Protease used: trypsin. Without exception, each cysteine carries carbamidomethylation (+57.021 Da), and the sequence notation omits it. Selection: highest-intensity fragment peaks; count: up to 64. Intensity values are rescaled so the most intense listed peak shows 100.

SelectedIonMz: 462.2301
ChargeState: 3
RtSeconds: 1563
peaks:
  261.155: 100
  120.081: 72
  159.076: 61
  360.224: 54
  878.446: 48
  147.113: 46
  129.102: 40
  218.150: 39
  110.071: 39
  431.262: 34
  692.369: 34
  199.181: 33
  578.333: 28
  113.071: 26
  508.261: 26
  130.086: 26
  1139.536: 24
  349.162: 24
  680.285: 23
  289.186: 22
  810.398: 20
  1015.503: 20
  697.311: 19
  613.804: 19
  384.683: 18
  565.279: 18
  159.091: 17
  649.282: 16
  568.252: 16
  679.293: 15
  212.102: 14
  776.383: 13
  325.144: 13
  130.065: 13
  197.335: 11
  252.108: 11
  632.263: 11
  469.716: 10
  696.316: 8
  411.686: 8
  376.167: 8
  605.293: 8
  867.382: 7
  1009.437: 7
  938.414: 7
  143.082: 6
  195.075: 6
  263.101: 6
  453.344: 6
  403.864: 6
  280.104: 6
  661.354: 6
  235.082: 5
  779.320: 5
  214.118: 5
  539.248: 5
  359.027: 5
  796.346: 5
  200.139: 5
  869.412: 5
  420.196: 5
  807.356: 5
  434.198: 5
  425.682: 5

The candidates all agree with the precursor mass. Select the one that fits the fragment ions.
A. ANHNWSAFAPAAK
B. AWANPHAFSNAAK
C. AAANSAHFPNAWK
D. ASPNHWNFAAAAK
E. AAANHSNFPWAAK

D: ASPNHWNFAAAAK. Ion matches (b and y): 3 for A, 3 for B, 3 for C, 14 for D and 5 for E.

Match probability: 99%
Annotation: {"H immonium": 110.071, "F immonium": 120.081, "y1-H2O": 129.102, "y1-NH3": 130.086, "int AA": 143.082, "y1": 147.113, "b2": 159.076, "W immonium": 159.091, "y2-H2O": 200.139, "int PN": 212.102, "int AAA": 214.118, "y2": 218.150, "int NH": 252.108, "y3": 289.186, "int PNH": 349.162, "y4": 360.224, "y5": 431.262, "y9++": 508.261, "y10++": 565.279, "y6": 578.333, "y11-NH3++": 605.293, "y11++": 613.804, "int PNHWN": 649.282, "y7": 692.369, "int PNHWNF": 796.346, "b7": 807.356, "y8": 878.446, "y9": 1015.503}